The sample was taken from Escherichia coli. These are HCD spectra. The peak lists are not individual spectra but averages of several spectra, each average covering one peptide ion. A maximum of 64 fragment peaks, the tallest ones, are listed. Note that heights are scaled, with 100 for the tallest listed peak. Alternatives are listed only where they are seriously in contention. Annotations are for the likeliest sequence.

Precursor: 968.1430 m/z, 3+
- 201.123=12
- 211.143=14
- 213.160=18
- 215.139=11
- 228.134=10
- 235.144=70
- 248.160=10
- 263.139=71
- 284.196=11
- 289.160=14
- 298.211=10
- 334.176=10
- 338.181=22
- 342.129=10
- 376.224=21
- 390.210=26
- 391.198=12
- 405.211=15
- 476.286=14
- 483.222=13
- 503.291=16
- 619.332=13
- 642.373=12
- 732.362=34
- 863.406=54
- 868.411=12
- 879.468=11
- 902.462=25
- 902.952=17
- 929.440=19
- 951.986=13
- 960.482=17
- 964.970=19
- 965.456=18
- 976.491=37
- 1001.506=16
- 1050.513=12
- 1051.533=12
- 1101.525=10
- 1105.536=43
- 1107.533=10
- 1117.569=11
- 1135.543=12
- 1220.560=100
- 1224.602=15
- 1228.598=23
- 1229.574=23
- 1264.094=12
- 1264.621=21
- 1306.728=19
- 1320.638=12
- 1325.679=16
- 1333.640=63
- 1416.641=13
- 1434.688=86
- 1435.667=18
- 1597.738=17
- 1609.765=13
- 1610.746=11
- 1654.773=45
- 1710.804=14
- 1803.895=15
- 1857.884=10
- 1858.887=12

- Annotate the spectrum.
  m/z 248.160: y2+
m/z 619.332: y5+
m/z 879.468: y7+
m/z 1117.569: y9+
m/z 1264.621: y10+
m/z 1609.765: y13+
m/z 1710.804: y14+
m/z 1857.884: y15+
m/z 929.440: y15++
m/z 964.970: y16++
m/z 1135.543: y19++
m/z 1228.598: y21++
m/z 1264.094: y22++
m/z 1320.638: y23++
m/z 263.139: b2+
m/z 376.224: b3+
m/z 235.144: a2+
m/z 284.196: int VLA
m/z 965.456: y16++ 13C
m/z 1610.746: y13+ 13C
m/z 1858.887: y15+ 13C

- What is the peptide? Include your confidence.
  YVLAGEGNK(ac)AFTSEEFTHFLEELTK
ID confidence: 99%